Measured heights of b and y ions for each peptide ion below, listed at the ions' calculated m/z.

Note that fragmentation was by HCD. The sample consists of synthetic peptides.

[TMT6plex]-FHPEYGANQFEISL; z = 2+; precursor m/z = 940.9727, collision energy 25
- 219.134 : 20 <y2>
- 332.218 : 10 <y3>
- 514.298 : 100 <b2>
- 573.282 : 20 <b8²⁺>
- 637.312 : 220 <b9²⁺>
- 710.846 : 190 <b10²⁺>
- 740.393 : 40 <b4>
- 775.367 : 999 <b11²⁺>
- 831.909 : 370 <b12²⁺>
- 875.425 : 160 <b13²⁺>
- 903.456 : 40 <b5>
- 960.478 : 10 <b6>
- 1031.515 : 30 <b7>
- 1145.558 : 30 <b8>
- 1273.616 : 40 <b9>
- 1367.648 : 20 <y12>
- 1420.685 : 10 <b10>
- 1549.727 : 20 <b11>

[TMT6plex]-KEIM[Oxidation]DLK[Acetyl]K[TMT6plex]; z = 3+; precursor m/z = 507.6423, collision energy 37
- 273.694 : 120 <y2²⁺>
- 330.236 : 40 <y3²⁺>
- 374.217 : 20 <b4²⁺>
- 376.276 : 999 <y1>
- 431.731 : 20 <b5²⁺>
- 461.267 : 30 <y5²⁺>
- 487.308 : 739 <b2>
- 546.381 : 969 <y2>
- 600.392 : 490 <b3>
- 659.465 : 170 <y3>
- 747.427 : 30 <b4>
- 774.492 : 230 <y4>
- 862.454 : 100 <b5>
- 975.538 : 10 <b6>

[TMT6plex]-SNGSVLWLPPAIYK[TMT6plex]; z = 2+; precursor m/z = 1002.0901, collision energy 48
- 317.202 : 430 <b1>
- 376.276 : 390 <y1>
- 431.245 : 140 <b2>
- 488.267 : 230 <b3>
- 539.339 : 280 <y2>
- 575.299 : 999 <b4>
- 652.423 : 90 <y3>
- 674.367 : 769 <b5>
- 723.460 : 40 <y4>
- 787.451 : 410 <b6>
- 820.513 : 90 <y5>
- 917.566 : 90 <y6>
- 973.530 : 40 <b7>

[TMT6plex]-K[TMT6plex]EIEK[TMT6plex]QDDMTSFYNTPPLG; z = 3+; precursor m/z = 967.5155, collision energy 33
- 189.123 : 30 <y2>
- 286.176 : 270 <y3>
- 383.229 : 999 <y4>
- 484.277 : 30 <y5>
- 587.428 : 30 <b1>
- 658.431 : 10 <b5²⁺>
- 716.471 : 30 <b2>
- 722.461 : 30 <b6²⁺>
- 779.974 : 180 <b7²⁺>
- 837.487 : 230 <b8²⁺>
- 903.008 : 40 <b9²⁺>
- 953.532 : 70 <b10²⁺>
- 997.048 : 90 <b11²⁺>
- 1070.582 : 120 <b12²⁺>
- 1152.113 : 100 <b13²⁺>
- 1209.135 : 220 <b14²⁺>
- 1259.659 : 90 <b15²⁺>

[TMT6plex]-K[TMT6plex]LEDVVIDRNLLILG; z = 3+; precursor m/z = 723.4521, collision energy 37
- 189.123 : 190 <y2>
- 294.218 : 100 <b1²⁺>
- 302.207 : 10 <y3>
- 350.760 : 50 <b2²⁺>
- 415.281 : 160 <b3²⁺>
- 472.794 : 999 <b4²⁺>
- 522.329 : 200 <b5²⁺>
- 571.863 : 240 <b6²⁺>
- 587.428 : 30 <b1>
- 628.405 : 100 <b7²⁺>
- 685.918 : 180 <b8²⁺>
- 700.512 : 10 <b2>
- 763.969 : 40 <b9²⁺>
- 791.464 : 20 <y14²⁺>
- 798.520 : 140 <y7>
- 820.990 : 60 <b10²⁺>
- 829.555 : 10 <b3>
- 877.532 : 190 <b11²⁺>
- 913.547 : 60 <y8>
- 934.074 : 390 <b12²⁺>
- 944.582 : 60 <b4>
- 990.617 : 110 <b13²⁺>
- 1026.631 : 80 <y9>
- 1043.650 : 20 <b5>
- 1125.699 : 70 <y10>
- 1142.719 : 30 <b6>
- 1224.767 : 110 <y11>
- 1339.794 : 30 <y12>
- 1370.830 : 20 <b8>
- 1468.837 : 20 <y13>
- 1581.921 : 20 <y14>

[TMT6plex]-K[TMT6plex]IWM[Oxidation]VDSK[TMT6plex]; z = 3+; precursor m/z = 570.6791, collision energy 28
- 350.760 : 500 <b2²⁺>
- 443.799 : 999 <b3²⁺>
- 463.308 : 999 <y2>
- 517.317 : 999 <b4²⁺>
- 566.851 : 500 <b5²⁺>
- 578.335 : 500 <y3>
- 624.365 : 999 <b6²⁺>
- 677.403 : 500 <y4>

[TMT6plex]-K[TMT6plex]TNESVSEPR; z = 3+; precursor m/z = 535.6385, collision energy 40
- 175.119 : 509 <y1>
- 272.172 : 999 <y2>
- 294.218 : 30 <b1²⁺>
- 344.742 : 10 <b2²⁺>
- 401.214 : 10 <y3>
- 401.763 : 40 <b3²⁺>
- 466.284 : 150 <b4²⁺>
- 488.246 : 20 <y4>
- 509.800 : 280 <b5²⁺>
- 559.335 : 190 <b6²⁺>
- 587.315 : 30 <y5>
- 602.851 : 280 <b7²⁺>
- 667.372 : 410 <b8²⁺>
- 674.347 : 60 <y6>
- 803.389 : 20 <y7>
- 1018.480 : 10 <y9>

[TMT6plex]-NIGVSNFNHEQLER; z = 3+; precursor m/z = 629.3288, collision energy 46
- 175.119 : 619 <y1>
- 304.162 : 60 <y2>
- 344.213 : 819 <b1>
- 417.246 : 90 <y3>
- 457.297 : 400 <b2>
- 514.319 : 999 <b3>
- 545.304 : 200 <y4>
- 613.387 : 380 <b4>
- 674.347 : 300 <y5>
- 700.419 : 190 <b5>
- 811.406 : 130 <y6>
- 814.462 : 190 <b6>
- 925.449 : 40 <y7>
- 961.530 : 30 <b7>
- 1075.573 : 30 <b8>

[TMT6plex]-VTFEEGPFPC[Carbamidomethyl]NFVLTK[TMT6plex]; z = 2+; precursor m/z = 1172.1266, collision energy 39
- 329.239 : 999 <b1>
- 376.276 : 779 <y1>
- 430.286 : 769 <b2>
- 477.323 : 899 <y2>
- 577.355 : 450 <b3>
- 590.407 : 909 <y3>
- 604.339 : 40 <y8²⁺>
- 689.476 : 360 <y4>
- 706.397 : 899 <b4>
- 835.440 : 809 <b5>
- 836.544 : 150 <y5>
- 892.461 : 589 <b6>
- 950.587 : 180 <y6>
- 989.514 : 120 <b7>
- 1110.618 : 40 <y7>
- 1136.583 : 599 <b8>
- 1207.671 : 619 <y8>
- 1354.739 : 50 <y9>
- 1393.666 : 30 <b10>
- 1451.792 : 100 <y10>
- 1507.709 : 70 <b11>
- 1508.813 : 140 <y11>
- 1637.856 : 30 <y12>
- 1654.777 : 40 <b12>
- 1753.846 : 30 <b13>

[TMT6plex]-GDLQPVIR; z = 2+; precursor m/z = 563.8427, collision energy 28
- 175.119 : 609 <y1>
- 287.192 : 40 <b1>
- 288.203 : 50 <y2>
- 402.219 : 470 <b2>
- 420.751 : 10 <y7²⁺>
- 484.324 : 180 <y4>
- 515.303 : 210 <b3>
- 612.383 : 50 <y5>
- 643.361 : 999 <b4>
- 725.467 : 529 <y6>
- 740.414 : 80 <b5>
- 839.482 : 380 <b6>
- 840.494 : 180 <y7>
- 952.567 : 180 <b7>

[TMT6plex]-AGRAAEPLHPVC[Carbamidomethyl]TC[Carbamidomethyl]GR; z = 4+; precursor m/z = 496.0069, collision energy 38
- 175.119 : 210 <y1>
- 232.140 : 60 <y2>
- 257.669 : 70 <b3²⁺>
- 293.187 : 20 <b4²⁺>
- 301.207 : 30 <b1>
- 327.128 : 10 <y5²⁺>
- 328.706 : 100 <b5²⁺>
- 358.229 : 100 <b2>
- 378.219 : 30 <b9³⁺>
- 392.171 : 80 <y3>
- 393.227 : 599 <b6²⁺>
- 425.189 : 60 <y7²⁺>
- 441.753 : 809 <b7²⁺>
- 493.219 : 210 <y4>
- 498.295 : 709 <b8²⁺>
- 566.825 : 250 <b9²⁺>
- 653.249 : 999 <y5>
- 656.404 : 30 <b5>
- 752.318 : 519 <y6>
- 785.447 : 200 <b6>
- 849.371 : 529 <y7>
- 882.500 : 60 <b7>
- 986.430 : 20 <y8>
- 995.584 : 250 <b8>

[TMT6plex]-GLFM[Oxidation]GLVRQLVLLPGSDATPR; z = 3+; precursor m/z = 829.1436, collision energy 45
- 175.119 : 340 <y1>
- 272.172 : 470 <y2>
- 287.192 : 450 <b1>
- 373.219 : 90 <y3>
- 400.276 : 370 <b2>
- 400.698 : 40 <y8²⁺>
- 444.257 : 999 <y4>
- 547.344 : 260 <b3>
- 559.283 : 60 <y5>
- 560.331 : 10 <b8²⁺>
- 624.360 : 20 <b9²⁺>
- 646.315 : 40 <y6>
- 680.902 : 60 <b10²⁺>
- 694.380 : 40 <b4>
- 703.337 : 120 <y7>
- 730.436 : 90 <b11²⁺>
- 751.401 : 140 <b5>
- 761.939 : 10 <y14²⁺>
- 786.979 : 60 <b12²⁺>
- 800.390 : 460 <y8>
- 864.485 : 100 <b6>
- 868.015 : 20 <y16²⁺>
- 896.526 : 60 <y17²⁺>
- 913.474 : 170 <y9>
- 963.553 : 40 <b7>
- 1026.558 : 240 <y10>
- 1107.630 : 20 <b19²⁺>
- 1125.626 : 180 <y11>
- 1238.710 : 140 <y12>
- 1366.769 : 80 <y13>

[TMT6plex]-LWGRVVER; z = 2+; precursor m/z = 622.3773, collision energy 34
- 175.119 : 999 <y1>
- 304.162 : 60 <y2>
- 343.254 : 380 <b1>
- 371.732 : 130 <b4²⁺>
- 403.230 : 60 <y3>
- 421.266 : 30 <b5²⁺>
- 451.254 : 30 <y7²⁺>
- 470.800 : 50 <b6²⁺>
- 502.298 : 100 <y4>
- 529.334 : 150 <b2>
- 535.321 : 140 <b7²⁺>
- 586.355 : 90 <b3>
- 658.399 : 10 <y5>
- 715.421 : 40 <y6>
- 742.456 : 80 <b4>
- 901.500 : 60 <y7>
- 940.593 : 40 <b6>
- 1069.636 : 430 <b7>

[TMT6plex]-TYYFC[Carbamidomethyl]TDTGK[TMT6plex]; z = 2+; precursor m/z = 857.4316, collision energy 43
- 331.218 : 999 <b1>
- 376.276 : 300 <y1>
- 433.297 : 420 <y2>
- 494.281 : 869 <b2>
- 534.345 : 749 <y3>
- 649.372 : 150 <y4>
- 657.345 : 589 <b3>
- 750.419 : 160 <y5>
- 804.413 : 180 <b4>
- 910.450 : 160 <y6>
- 964.444 : 70 <b5>
- 1057.519 : 120 <y7>
- 1180.518 : 100 <b7>
- 1220.582 : 40 <y8>